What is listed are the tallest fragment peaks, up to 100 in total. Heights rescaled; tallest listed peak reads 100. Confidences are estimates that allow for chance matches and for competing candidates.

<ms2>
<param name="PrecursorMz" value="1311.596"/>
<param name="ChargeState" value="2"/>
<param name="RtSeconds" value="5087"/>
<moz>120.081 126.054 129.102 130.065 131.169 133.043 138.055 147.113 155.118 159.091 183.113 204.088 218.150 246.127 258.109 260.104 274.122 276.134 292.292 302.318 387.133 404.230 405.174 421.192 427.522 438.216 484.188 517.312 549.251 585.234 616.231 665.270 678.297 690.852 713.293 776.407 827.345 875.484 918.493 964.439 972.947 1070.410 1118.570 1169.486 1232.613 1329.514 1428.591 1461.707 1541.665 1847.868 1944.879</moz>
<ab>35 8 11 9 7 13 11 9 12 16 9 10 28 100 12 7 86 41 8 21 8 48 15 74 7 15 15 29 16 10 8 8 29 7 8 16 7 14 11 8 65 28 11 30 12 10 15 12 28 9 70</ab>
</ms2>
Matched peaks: y1 +K at 147.113 | y2 +A at 218.150 | y3 +W at 404.230 | y4 +L at 517.312 | y6 +C(+57.02)V at 776.407 | y7 +V at 875.484 | y9 +NE at 1118.570 | y10 +N at 1232.613 | y12 +TQ at 1461.707 | y15 +PC(+57.02)E at 1847.868 | y16 +P at 1944.879 | y16(2+) at 972.947 | b2 +C(+57.02)L at 274.122 | b3 +F at 421.192 | b4 +Q at 549.251 | b5 +E at 678.297 | y1-H2O at 129.102 | y16-NH3(2+) at 964.439 | a1 at 133.043 | a2 at 246.127 | internal QE at 258.109 | internal VC(+57.02) at 260.104 | internal FQ at 276.134 | internal PC(+57.02)E at 387.133 | internal FQE at 405.174 | internal EPPC(+57.02) at 484.188 | internal PPC(+57.02)ET at 585.234 | internal PPC(+57.02)ETQ at 713.293 | Imm-F at 120.081 | Imm-W at 159.091
Sequence: C(+57.02)LFQEPPC(+57.02)ETQNNEVC(+57.02)VLWAK
Match probability: 99%
Runners-up: n/a
PTMs: carbamidomethylation on C1, carbamidomethylation on C8 and carbamidomethylation on C16
Bonds covered: 14 of 20
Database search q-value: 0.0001
Protein: Prostate and testis expressed 9 (Pate9, Q3UW02)
Protein's organism: Mus musculus

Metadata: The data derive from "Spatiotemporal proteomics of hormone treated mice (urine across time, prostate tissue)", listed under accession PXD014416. Sample origin: Mus musculus. Conditions of this sample: material: prostate; treatment: untreated; time: 8 weeks. The enzyme used for digestion was trypsin. For these measurements the instrument was Q Exactive and fragmentation was done by HCD.